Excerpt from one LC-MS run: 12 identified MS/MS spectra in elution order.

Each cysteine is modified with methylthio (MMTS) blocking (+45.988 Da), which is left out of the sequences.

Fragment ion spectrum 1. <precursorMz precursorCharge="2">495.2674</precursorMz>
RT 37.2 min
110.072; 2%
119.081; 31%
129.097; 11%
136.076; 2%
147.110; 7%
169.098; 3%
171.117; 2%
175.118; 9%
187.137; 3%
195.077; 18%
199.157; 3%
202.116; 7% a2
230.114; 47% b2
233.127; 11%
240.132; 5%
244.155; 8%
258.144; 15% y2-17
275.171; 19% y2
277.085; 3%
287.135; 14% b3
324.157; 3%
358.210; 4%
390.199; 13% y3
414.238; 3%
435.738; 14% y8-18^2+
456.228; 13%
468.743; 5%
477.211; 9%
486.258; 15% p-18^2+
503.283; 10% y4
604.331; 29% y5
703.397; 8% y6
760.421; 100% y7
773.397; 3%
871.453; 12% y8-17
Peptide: TQGVTLDQK [near certain, 99%]
PTMs: none
Theoretical neutral mass: 988.5189 Da
Mass error: +1.3 ppm
From protein: Peptidase_M13 domain-containing protein (HPBE_LOCUS19359, A0A3P8C7K1)

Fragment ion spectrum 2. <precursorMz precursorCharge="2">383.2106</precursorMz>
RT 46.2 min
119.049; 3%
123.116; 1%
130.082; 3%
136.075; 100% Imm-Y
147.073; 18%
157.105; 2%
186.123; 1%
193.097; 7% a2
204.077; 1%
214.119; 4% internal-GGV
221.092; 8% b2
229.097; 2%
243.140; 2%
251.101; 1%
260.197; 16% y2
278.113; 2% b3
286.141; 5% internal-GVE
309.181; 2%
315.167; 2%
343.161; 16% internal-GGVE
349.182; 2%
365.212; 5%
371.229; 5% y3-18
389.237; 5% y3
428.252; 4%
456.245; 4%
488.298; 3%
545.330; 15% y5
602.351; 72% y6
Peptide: YGGVEIK [near certain, 99%]
PTMs: none
Theoretical neutral mass: 764.4069 Da
Mass error: -0.3 ppm

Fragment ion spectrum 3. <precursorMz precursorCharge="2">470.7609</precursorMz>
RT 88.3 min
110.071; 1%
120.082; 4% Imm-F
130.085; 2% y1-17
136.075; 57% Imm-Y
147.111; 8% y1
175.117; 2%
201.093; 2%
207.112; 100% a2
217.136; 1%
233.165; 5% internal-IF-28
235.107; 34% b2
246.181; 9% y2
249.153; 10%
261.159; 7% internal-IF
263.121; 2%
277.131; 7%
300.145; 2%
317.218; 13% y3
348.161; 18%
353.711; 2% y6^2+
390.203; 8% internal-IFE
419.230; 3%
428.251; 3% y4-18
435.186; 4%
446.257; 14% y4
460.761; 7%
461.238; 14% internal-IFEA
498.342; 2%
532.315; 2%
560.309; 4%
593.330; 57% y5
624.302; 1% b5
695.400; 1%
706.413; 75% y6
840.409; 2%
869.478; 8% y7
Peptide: AYIFEAVK [near certain, 99%]
PTMs: none
Theoretical neutral mass: 939.5066 Da
Mass error: +0.7 ppm
From protein: Superoxide dismutase [Cu-Zn] (HPBE_LOCUS20394, A0A183GDQ7)

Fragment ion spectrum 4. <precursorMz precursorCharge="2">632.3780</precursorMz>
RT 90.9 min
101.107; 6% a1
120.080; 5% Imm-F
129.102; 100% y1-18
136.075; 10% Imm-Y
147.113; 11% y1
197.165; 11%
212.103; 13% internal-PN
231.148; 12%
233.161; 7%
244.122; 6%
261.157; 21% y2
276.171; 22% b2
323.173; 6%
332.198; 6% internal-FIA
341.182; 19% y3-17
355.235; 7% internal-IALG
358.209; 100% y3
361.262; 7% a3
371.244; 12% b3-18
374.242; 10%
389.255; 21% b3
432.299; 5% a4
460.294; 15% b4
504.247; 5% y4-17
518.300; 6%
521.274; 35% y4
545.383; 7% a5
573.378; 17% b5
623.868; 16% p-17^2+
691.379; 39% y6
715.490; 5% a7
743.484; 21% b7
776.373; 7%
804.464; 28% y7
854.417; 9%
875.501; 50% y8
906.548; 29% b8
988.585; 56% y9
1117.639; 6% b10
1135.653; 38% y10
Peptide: KFIALGIYPNK [near certain, 99%]
PTMs: none
Theoretical neutral mass: 1262.7387 Da
Mass error: +2.2 ppm
From protein: Venom allergen/ancylostoma secreted protein-like 4 (G4XWX1)

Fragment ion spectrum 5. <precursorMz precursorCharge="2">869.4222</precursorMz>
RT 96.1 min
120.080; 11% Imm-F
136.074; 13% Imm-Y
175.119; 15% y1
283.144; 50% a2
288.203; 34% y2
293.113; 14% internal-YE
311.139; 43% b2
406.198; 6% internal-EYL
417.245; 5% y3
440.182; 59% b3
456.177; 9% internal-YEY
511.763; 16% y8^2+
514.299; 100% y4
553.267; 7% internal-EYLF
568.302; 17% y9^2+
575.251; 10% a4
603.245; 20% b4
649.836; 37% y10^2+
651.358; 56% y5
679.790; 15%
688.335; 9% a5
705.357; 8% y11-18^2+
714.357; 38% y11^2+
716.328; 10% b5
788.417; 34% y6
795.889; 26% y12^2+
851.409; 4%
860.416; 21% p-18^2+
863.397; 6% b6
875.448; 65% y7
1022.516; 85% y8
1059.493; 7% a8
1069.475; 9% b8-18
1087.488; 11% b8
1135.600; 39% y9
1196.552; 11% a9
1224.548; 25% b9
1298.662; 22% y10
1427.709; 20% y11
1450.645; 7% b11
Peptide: FYEYLFSHHPELR [near certain, 99%]
PTMs: none
Theoretical neutral mass: 1736.8311 Da
Mass error: -0.7 ppm

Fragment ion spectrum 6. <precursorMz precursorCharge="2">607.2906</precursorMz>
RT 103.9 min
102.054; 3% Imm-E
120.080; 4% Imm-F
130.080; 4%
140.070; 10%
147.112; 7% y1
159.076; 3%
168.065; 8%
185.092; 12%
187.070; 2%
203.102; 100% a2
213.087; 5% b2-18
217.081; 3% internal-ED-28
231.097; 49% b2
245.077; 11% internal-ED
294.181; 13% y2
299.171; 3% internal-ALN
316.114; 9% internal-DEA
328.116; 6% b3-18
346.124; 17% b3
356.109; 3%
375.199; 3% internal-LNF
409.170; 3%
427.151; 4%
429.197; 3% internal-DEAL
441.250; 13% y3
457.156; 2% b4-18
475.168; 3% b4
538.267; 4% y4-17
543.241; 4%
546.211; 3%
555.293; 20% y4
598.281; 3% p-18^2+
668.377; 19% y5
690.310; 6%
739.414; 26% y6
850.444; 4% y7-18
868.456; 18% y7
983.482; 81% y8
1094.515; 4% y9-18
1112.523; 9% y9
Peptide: TEDEALNFFK [near certain, 99%]
PTMs: none
Theoretical neutral mass: 1212.5663 Da
Mass error: +0.3 ppm

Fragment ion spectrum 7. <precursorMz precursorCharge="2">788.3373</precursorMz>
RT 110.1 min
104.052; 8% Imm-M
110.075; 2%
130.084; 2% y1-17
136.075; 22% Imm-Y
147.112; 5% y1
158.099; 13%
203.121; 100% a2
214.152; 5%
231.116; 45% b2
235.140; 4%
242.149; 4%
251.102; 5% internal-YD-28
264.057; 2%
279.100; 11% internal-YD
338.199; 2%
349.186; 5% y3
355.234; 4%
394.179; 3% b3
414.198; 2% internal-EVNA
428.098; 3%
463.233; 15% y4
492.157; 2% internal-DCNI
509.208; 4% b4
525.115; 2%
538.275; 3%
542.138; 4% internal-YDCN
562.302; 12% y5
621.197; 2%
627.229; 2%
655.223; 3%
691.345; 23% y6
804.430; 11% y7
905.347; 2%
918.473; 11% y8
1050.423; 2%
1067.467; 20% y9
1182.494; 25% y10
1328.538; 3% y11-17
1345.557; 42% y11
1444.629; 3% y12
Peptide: MVYDCNIEVNAMK [near certain, 99%]
PTMs: only the fixed ones
Theoretical neutral mass: 1574.6601 Da
Mass error: -0.1 ppm
From protein: Venom allergen/ancylostoma secreted protein-like 3 isoform 1 (G4XWX0)

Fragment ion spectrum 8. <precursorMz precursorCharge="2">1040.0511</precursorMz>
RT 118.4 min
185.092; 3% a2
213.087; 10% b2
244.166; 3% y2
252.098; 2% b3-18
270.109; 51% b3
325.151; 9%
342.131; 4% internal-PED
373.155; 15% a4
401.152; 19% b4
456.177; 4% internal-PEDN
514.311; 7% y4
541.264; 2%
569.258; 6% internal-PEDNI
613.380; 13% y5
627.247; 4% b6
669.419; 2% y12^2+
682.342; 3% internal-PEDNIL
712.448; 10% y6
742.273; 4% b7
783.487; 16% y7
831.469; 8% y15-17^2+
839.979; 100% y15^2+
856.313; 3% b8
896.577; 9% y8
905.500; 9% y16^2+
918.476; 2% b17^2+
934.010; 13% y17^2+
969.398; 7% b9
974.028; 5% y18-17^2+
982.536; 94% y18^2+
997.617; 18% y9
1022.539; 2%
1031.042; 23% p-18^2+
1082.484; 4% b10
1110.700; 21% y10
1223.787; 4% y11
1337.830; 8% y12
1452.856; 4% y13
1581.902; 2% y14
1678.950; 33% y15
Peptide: DPGMPEDNILTLAVVNRPK [near certain, 99%]
PTMs: none
Theoretical neutral mass: 2078.0830 Da
Mass error: +2.2 ppm
From protein: Venom allergen/ancylostoma secreted protein-like 3 isoform 1 (G4XWX0)

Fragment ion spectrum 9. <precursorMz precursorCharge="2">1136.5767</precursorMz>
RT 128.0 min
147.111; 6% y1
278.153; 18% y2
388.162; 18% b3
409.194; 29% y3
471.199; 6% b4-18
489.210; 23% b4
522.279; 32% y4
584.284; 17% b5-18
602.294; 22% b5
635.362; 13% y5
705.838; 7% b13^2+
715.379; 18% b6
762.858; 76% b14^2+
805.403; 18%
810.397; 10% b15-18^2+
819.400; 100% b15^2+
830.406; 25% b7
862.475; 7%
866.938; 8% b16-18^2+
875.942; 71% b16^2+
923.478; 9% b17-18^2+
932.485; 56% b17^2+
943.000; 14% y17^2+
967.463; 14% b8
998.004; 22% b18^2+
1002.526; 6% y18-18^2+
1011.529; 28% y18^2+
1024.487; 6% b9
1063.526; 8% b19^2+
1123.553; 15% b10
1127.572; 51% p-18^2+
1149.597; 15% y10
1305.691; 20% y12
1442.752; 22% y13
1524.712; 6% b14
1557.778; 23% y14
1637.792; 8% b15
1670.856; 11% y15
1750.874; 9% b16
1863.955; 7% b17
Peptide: SYHTLIDHGVSAENIILMMK [near certain, 99%]
PTMs: none
Theoretical neutral mass: 2271.1392 Da
Mass error: -0.1 ppm

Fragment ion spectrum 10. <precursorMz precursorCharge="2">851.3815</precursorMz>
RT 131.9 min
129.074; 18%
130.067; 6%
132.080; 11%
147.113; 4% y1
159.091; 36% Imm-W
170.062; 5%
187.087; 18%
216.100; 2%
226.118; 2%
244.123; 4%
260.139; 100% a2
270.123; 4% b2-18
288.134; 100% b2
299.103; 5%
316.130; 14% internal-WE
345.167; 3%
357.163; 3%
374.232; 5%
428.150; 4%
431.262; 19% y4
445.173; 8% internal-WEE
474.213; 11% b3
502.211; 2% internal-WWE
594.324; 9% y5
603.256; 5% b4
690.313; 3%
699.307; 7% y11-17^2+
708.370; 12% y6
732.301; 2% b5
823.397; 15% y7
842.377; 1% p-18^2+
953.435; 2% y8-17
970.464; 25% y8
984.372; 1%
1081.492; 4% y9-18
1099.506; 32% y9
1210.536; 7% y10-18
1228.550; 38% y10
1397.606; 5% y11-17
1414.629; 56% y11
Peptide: TWWEEFDNYGLNK [near certain, 99%]
PTMs: none
Theoretical neutral mass: 1700.7471 Da
Mass error: +0.8 ppm

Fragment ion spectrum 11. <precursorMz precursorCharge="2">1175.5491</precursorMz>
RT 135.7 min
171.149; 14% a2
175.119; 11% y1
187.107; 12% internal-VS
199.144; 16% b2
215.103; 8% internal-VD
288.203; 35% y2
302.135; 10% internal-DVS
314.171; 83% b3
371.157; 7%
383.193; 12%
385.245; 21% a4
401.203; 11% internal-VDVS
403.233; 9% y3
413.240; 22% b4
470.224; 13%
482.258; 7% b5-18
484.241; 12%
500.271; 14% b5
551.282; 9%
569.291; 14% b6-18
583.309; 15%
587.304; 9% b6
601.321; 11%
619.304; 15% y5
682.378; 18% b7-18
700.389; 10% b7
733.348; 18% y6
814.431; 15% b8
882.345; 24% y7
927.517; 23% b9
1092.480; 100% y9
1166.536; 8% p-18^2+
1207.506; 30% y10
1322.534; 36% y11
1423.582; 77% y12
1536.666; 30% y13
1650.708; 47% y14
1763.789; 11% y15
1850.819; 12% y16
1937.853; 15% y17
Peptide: VVDVSSLNLTDDPLCNSEDLR [near certain, 99%]
PTMs: only the fixed ones
Theoretical neutral mass: 2349.0828 Da
Mass error: +0.3 ppm
From protein: Ground-like domain-containing protein (HPBE_LOCUS9714, A0A183FPX0)

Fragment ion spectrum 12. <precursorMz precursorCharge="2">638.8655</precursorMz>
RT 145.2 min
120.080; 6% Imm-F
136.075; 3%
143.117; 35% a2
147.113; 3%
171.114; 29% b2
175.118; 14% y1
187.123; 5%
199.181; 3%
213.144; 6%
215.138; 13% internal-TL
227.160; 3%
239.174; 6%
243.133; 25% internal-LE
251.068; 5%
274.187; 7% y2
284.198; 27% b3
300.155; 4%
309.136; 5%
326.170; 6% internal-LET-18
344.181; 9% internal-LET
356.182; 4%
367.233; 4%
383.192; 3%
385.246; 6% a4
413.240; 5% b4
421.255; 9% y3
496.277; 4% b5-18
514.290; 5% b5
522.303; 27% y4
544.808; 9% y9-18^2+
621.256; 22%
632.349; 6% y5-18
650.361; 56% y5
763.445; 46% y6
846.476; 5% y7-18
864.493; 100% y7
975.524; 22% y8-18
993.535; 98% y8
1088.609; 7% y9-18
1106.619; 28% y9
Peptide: GLLETLQTFVR [near certain, 99%]
PTMs: none
Theoretical neutral mass: 1275.7187 Da
Mass error: -1.8 ppm
From protein: Adenylyl cyclase-associated protein (HPBE_LOCUS6306, A0A183FHN2)

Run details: The biological material was derived from Heligmosomoides polygyrus bakeri. Conditions of this sample: material: excretory-secretory products; time: L4 stage (6 days post infection). Digested with trypsin. MS instrument: LTQ Orbitrap Elite.